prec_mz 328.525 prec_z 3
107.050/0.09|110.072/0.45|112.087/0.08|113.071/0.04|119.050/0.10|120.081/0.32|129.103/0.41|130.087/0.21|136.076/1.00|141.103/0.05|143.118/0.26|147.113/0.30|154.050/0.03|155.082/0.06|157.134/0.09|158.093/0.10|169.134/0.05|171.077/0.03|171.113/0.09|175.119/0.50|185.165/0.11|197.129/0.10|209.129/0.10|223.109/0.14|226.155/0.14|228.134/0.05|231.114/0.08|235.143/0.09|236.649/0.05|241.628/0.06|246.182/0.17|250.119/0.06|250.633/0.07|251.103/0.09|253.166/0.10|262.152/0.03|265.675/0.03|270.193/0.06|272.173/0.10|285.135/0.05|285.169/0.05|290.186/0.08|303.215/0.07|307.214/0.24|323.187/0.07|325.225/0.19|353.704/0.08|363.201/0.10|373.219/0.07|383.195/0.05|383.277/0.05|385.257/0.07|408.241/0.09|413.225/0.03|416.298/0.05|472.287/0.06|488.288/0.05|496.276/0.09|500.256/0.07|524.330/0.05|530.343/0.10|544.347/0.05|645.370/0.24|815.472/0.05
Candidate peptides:
- APGIDNLKR - 99%
PTMs: none
Chemical formula: C42H74N14O13
Theoretical neutral mass: 982.5560 Da
Bond coverage: 6 of 8
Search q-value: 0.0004
Taxon: Neurospora crassa
Identified fragments:
107.050/0.09 = unknown|110.072/0.45 = unknown|112.087/0.08 = imm. R-NH3|113.071/0.04 = unknown|119.050/0.10 = unknown|120.081/0.32 = unknown|129.103/0.41 = unknown|130.087/0.21 = unknown|136.076/1.00 = unknown|141.103/0.05 = a2|143.118/0.26 = unknown|147.113/0.30 = unknown|154.050/0.03 = unknown|155.082/0.06 = unknown|157.134/0.09 = unknown|158.093/0.10 = y1-NH3|169.134/0.05 = unknown|171.077/0.03 = unknown|171.113/0.09 = unknown|175.119/0.50 = y1|185.165/0.11 = unknown|197.129/0.10 = unknown|209.129/0.10 = unknown|223.109/0.14 = unknown|226.155/0.14 = unknown|228.134/0.05 = unknown|231.114/0.08 = unknown|235.143/0.09 = unknown|236.649/0.05 = unknown|241.628/0.06 = unknown|246.182/0.17 = unknown|250.119/0.06 = unknown|250.633/0.07 = unknown|251.103/0.09 = unknown|253.166/0.10 = unknown|262.152/0.03 = unknown|265.675/0.03 = y4++|270.193/0.06 = unknown|272.173/0.10 = unknown|285.135/0.05 = unknown|285.169/0.05 = unknown|290.186/0.08 = unknown|303.215/0.07 = y2|307.214/0.24 = unknown|323.187/0.07 = y5++|325.225/0.19 = unknown|353.704/0.08 = unknown|363.201/0.10 = unknown|373.219/0.07 = unknown|383.195/0.05 = unknown|383.277/0.05 = unknown|385.257/0.07 = unknown|408.241/0.09 = y7++|413.225/0.03 = unknown|416.298/0.05 = y3|472.287/0.06 = unknown|488.288/0.05 = unknown|496.276/0.09 = unknown|500.256/0.07 = unknown|524.330/0.05 = unknown|530.343/0.10 = y4|544.347/0.05 = unknown|645.370/0.24 = y5|815.472/0.05 = y7

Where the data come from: Organism: Neurospora crassa. Experimental condition: strain: FGSC 2489; genotype: wild type; medium: Vogel's salts, pre-grown on 2% sucrose; treatment: cellobiose; dose: 0.5%; time: 2 minute. enzyme=trypsin. The mass spectrometer used for acquisition was Q Exactive.